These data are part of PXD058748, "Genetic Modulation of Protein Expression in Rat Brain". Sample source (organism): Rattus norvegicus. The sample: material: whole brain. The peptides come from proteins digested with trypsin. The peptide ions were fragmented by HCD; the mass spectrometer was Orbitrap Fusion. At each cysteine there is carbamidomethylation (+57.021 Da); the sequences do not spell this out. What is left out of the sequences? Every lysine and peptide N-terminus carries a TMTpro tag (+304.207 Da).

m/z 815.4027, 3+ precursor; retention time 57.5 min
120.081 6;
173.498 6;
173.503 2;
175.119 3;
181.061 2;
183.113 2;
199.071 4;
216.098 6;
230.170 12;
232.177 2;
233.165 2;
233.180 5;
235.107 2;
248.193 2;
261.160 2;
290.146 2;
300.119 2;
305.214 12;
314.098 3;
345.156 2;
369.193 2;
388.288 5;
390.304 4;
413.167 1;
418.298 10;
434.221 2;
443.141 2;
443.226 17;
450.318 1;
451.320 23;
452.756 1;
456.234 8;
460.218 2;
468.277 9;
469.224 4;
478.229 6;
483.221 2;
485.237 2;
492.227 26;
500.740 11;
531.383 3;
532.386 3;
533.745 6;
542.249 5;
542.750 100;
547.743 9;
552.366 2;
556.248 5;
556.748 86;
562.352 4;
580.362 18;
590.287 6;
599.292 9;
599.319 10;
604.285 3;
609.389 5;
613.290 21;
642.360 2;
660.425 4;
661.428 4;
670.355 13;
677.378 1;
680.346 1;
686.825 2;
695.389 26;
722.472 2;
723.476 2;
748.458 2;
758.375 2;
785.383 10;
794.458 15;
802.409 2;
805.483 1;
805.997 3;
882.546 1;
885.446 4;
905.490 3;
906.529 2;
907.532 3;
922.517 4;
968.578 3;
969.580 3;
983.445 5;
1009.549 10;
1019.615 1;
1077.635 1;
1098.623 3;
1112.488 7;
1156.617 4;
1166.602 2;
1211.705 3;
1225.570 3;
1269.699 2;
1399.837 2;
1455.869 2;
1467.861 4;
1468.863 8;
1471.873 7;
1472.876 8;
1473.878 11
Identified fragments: 120.081: Imm-F, 305.214: cleaved tag, 451.320: y1, 452.756: y5-H2O^2, 468.277: b1, 562.352: y2-H2O, 580.362: y2, 599.319: b2, 642.360: a3, 670.355: b3, 677.378: y3-H2O, 695.389: y3, 785.383: b4, 794.458: y4, 905.490: y5-NH3, 922.517: y5, 1009.549: y6, 1156.617: y7, 1269.699: y8
Peptide: YMADM[Oxidation]NELFSQVDEK
Confidence: almost certain, 99%
PTMs: oxidation on M5
Molecular formula: C94[13C]14H168N20[15N]4O35S2
Intensity explained: 24%
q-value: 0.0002
Neutral mass: 2443.186 Da
Residues whose order the peaks leave open: M5-E7